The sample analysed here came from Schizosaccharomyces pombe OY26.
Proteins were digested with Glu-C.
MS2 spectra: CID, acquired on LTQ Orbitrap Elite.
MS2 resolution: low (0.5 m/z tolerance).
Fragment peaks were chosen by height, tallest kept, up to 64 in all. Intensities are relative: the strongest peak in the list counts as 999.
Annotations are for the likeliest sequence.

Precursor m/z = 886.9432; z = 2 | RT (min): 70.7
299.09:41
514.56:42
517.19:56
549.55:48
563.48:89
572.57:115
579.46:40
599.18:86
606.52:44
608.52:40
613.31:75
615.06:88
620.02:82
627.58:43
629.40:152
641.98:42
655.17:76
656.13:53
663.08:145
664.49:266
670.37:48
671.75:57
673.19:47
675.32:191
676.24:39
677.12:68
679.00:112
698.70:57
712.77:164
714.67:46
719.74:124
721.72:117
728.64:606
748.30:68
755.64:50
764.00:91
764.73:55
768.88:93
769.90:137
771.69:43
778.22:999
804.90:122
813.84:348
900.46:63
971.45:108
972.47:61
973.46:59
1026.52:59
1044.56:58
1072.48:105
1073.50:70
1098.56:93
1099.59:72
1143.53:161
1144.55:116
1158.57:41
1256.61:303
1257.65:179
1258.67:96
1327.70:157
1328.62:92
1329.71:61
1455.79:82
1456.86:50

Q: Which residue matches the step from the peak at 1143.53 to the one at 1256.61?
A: The gap comes to 113.08. The residue that fits is leucine or isoleucine (L/I), residue mass 113.08.

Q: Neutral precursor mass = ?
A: It comes to 1771.872 Da, via (m/z − 1.00728) × 2.

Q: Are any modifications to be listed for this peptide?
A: Yes, this peptide carries carbamidomethylation on C4.

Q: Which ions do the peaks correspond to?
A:
y5: 517.19
y11: 1098.56
b6: 675.32
b8 +PQ: 900.46
b9 +A: 971.45
b10 +T: 1072.48
b11 +A: 1143.53
b12 +I: 1256.61
b13 +A: 1327.70
b13^2: 664.49
b14 +Q: 1455.79
b14^2: 728.64
b15^2 +V: 778.22
b16^2 +A: 813.84
y6-NH3: 613.31
a10: 1044.56
b6 M+1: 676.24
b9 M+1: 972.47
b10 M+1: 1073.50
y11 M+1: 1099.59
b11 M+1: 1144.55
b12 M+1: 1257.65
b13 M+1: 1328.62
b14 M+1: 1456.86

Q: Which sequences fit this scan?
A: VMAC(cam)GRPQATAIAQVAE (99%)

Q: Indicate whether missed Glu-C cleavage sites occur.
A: There are none.

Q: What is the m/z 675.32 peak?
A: For m/z 675.32, the assignment is b6: the first 6 residues (VMACGR), charge 1+.

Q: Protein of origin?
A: Inosine-5'-monophosphate dehydrogenase (gua1, O14344), residues 342 to 358.

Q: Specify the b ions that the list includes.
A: b6, b8, b9, b10, b11, b12, b13, b14, b15 and b16.